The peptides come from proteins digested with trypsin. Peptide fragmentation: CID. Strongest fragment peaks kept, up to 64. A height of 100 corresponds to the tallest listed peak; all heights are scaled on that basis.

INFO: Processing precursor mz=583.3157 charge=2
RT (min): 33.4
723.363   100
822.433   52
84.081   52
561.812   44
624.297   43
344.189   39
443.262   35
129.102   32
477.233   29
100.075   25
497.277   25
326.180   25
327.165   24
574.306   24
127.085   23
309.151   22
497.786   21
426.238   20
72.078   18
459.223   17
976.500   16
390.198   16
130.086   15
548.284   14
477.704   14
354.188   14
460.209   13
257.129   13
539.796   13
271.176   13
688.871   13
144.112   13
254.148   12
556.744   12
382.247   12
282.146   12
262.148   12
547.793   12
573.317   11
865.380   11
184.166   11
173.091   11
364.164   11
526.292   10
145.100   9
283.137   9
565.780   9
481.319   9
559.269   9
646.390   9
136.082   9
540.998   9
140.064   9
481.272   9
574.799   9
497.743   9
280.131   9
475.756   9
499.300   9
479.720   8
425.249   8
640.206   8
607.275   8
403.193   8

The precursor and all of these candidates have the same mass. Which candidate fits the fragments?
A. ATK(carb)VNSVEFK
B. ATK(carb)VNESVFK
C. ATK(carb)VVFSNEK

Choice C (ATK(carb)VVFSNEK). A count of matched b and y ions gives 7 for A, 7 for B and 10 for C.

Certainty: 0.90
Annotated peaks:
723.363 → y6
822.433 → y7
84.081 → Imm-K-NH3
624.297 → y5
344.189 → b3
443.262 → b4
129.102 → y1-H2O
477.233 → y4
497.277 → y8++
326.180 → b3-H2O
327.165 → b3-NH3
574.306 → parent-H2O++
426.238 → b4-NH3
72.078 → Imm-V
459.223 → y4-H2O
976.500 → y8-NH3
390.198 → y3
130.086 → y1-NH3
460.209 → y4-NH3
271.176 → internal K(carb)V
547.793 → y9++
173.091 → b2
145.100 → a2
574.799 → parent-NH3++
425.249 → b4-H2O
607.275 → y5-NH3